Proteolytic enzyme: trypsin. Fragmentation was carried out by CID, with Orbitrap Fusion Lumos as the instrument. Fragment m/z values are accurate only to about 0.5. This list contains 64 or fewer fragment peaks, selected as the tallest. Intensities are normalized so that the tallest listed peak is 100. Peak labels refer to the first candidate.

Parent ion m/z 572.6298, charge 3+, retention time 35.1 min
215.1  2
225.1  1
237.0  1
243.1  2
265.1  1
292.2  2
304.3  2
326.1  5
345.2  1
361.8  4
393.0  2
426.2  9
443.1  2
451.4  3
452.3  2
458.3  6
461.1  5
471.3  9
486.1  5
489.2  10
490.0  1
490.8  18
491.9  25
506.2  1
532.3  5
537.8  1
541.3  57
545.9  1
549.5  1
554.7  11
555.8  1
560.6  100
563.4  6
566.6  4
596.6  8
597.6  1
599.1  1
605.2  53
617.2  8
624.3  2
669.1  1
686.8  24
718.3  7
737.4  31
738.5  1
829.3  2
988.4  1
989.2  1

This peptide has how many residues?
Residue count: 11.

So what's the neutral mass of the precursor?
M = (m/z − 1.00728) × 3 = 1714.868 Da.

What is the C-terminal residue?
Residue: lysine (K).

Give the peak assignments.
[(215.1, "a2"), (243.1, "b2"), (304.3, "y2^2"), (326.1, "b3-H2O"), (361.8, "y3^2"), (426.2, "y4^2"), (451.4, "y1"), (458.3, "y8^3"), (489.2, "b4-H2O or b8-H2O^2"), (490.8, "y5^2"), (491.9, "y9^3"), (532.3, "y6-H2O^2"), (541.3, "y6^2"), (605.2, "y7^2"), (617.2, "b5-H2O"), (686.8, "y8^2"), (718.3, "b6-H2O"), (737.4, "y9^2")]

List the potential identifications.
ELTYQTEEDRK[TMTpro]
Match confidence: secure

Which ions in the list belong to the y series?
y1, y2, y3, y4, y5, y6, y7, y8 and y9.

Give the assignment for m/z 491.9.
The peak at m/z 491.9 is y9^3: the last 9 residues (TYQTEEDRK), charge 3+.